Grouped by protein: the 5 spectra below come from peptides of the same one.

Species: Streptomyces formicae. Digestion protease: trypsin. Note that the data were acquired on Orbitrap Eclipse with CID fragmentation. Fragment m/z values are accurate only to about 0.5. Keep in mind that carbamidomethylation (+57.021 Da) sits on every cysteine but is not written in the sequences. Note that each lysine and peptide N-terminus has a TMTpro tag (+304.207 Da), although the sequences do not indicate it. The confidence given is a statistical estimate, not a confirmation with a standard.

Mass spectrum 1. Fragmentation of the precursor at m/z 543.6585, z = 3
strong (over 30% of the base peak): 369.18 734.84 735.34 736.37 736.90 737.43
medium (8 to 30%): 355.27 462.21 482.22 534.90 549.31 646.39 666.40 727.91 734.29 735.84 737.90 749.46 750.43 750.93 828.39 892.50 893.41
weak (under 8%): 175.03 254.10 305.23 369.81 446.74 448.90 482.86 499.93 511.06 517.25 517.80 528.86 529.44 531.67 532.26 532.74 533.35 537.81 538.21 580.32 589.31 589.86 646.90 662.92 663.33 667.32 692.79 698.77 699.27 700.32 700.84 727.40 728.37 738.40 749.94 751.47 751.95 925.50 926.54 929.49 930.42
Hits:
#1 KPETINYR, 99%
Explained peaks:
y(1) 175.03
b(1) 2+ 369.18
y(7) 2+ 446.74
b(3) 2+ 482.22
b(6) 2+ 646.39
y(5) 666.40
y(5) isotope 667.32
b(7) 2+ 727.91
y(7) 892.50
y(7) isotope 893.41

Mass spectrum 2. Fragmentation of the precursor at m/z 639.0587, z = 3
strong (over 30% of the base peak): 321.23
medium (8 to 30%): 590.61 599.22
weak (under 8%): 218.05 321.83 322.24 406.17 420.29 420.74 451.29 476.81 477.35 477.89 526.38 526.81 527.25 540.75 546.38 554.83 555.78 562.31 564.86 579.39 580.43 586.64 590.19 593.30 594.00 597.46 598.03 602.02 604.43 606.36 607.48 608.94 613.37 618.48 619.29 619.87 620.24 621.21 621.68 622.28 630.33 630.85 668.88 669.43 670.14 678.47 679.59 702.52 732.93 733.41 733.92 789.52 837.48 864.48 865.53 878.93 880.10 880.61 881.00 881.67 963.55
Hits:
#1 AVQVHLVGEVQK, 99%
Explained peaks:
b(5) 2+ 420.29
y(1) 451.29
b(6) 2+ 476.81
b(7) 2+ 526.38
y(2)-NH3 562.31
y(2) 579.39
y(2) isotope 580.43
y(8)-NH3 2+ 599.22
b(9) 2+ 619.29
b(10) 2+ 668.88
y(3) 678.47
y(3) isotope 679.59
b(4) 702.52
y(4)-H2O 789.52
y(5) 864.48

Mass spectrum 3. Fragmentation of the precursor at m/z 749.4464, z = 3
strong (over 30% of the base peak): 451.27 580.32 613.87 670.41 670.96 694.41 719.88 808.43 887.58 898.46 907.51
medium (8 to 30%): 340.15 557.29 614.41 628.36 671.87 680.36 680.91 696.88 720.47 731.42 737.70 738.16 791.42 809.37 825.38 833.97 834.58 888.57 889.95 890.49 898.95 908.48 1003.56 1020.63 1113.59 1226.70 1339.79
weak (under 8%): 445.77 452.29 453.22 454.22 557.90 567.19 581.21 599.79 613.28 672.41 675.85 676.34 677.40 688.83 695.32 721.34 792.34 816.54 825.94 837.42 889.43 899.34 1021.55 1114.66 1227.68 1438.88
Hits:
#1 LLDLGAPEIIVNNEK, 99%
Explained peaks:
y(1) 451.27
y(1) isotope 452.29
b(8) 2+ 557.29
y(7) 2+ 567.19
y(2) 580.32
y(2) isotope 581.21
b(9) 2+ 613.87
b(3)-H2O 628.36
b(10) 2+ 670.41
y(3)-H2O 676.34
y(3)-NH3 677.40
y(9) 2+ 680.36
y(3) 694.41
y(3) isotope 695.32
b(11) 2+ 719.88
y(4)-NH3 791.42
y(4)-NH3 isotope 792.34
y(4) 808.43
y(4) isotope 809.37
b(5) 816.54
b(13) 2+ 833.97
b(6) 887.58
b(6) isotope 888.57
b(14)-H2O 2+ or b(14)-NH3 2+ 889.95
y(5)-NH3 890.49
b(14) 2+ 898.46
y(5) 907.51
y(5) isotope 908.48
y(6)-NH3 1003.56
y(6) 1020.63
y(6) isotope 1021.55
b(8) 1113.59
b(8) isotope 1114.66
b(9) 1226.70
b(9) isotope 1227.68
b(10) 1339.79
b(11) 1438.88

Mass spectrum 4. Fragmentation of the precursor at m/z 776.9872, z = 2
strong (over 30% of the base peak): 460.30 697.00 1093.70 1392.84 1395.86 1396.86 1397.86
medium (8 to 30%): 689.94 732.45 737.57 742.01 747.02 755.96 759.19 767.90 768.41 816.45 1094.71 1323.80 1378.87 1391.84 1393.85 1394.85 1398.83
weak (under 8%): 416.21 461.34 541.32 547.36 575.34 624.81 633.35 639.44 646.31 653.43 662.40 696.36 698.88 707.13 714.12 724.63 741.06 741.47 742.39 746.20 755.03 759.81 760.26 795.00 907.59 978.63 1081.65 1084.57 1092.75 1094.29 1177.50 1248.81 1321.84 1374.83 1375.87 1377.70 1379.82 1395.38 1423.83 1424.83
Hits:
#1 KGLADTALR, 99%
Explained peaks:
y(4) 460.30
y(4) isotope 461.34
y(5) 575.34
y(6) 646.31
b(8) 2+ 689.94
b(1) 737.57
y(7)-H2O 741.47
y(7)-NH3 742.39
p-H2O 2+ 767.90
y(8) 816.45
b(3) 907.59
b(4) 978.63
b(5) 1093.70
b(7)-NH3 1248.81
b(8) 1378.87
b(8) isotope 1379.82

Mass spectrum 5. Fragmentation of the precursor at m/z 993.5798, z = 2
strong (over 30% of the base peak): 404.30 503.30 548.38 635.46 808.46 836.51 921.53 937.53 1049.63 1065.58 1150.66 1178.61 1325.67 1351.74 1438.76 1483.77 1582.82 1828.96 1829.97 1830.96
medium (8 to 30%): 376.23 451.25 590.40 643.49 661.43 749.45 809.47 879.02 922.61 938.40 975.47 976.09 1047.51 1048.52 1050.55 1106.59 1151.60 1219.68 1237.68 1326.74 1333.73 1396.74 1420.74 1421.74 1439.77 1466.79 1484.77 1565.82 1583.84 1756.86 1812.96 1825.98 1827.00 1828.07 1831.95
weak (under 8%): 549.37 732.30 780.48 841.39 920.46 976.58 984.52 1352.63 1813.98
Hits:
#1 VVSAFLQTSNSPK, 99%
Explained peaks:
a(1) 376.23
b(1) 404.30
y(1) 451.25
b(2) 503.30
y(2) 548.38
y(2) isotope 549.37
b(3) 590.40
y(3) 635.46
b(4)-H2O 643.49
b(4) 661.43
y(4)-NH3 732.30
y(4) 749.45
a(5) 780.48
b(5) 808.46
b(5) isotope 809.47
y(5) 836.51
y(6)-NH3 920.46
b(6) 921.53
b(6) isotope 922.61
y(6) 937.53
y(6) isotope 938.40
p-H2O 2+ 984.52
y(7)-H2O 1047.51
y(7)-NH3 1048.52
b(7) 1049.63
b(7) isotope 1050.55
y(7) 1065.58
b(8) 1150.66
b(8) isotope 1151.60
y(8) 1178.61
b(9)-H2O 1219.68
b(9) 1237.68
y(9) 1325.67
y(9) isotope 1326.74
b(10)-H2O 1333.73
b(10) 1351.74
b(10) isotope 1352.63
y(10) 1396.74
b(11)-H2O 1420.74
b(11) 1438.76
b(11) isotope 1439.77
y(11)-NH3 1466.79
y(11) 1483.77
y(11) isotope 1484.77
y(12)-NH3 1565.82
y(12) 1582.82
y(12) isotope 1583.84

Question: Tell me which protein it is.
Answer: DNA-directed RNA polymerase subunit beta' (rpoC, A0ABY3WDV2).

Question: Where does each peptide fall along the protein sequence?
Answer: KPETINYR (30-37), VVSAFLQTSNSPK (298-310), LLDLGAPEIIVNNEK (357-371), KGLADTALR (858-866), AVQVHLVGEVQK (1117-1128).

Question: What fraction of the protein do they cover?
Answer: Coverage 4% (57/1304 residues).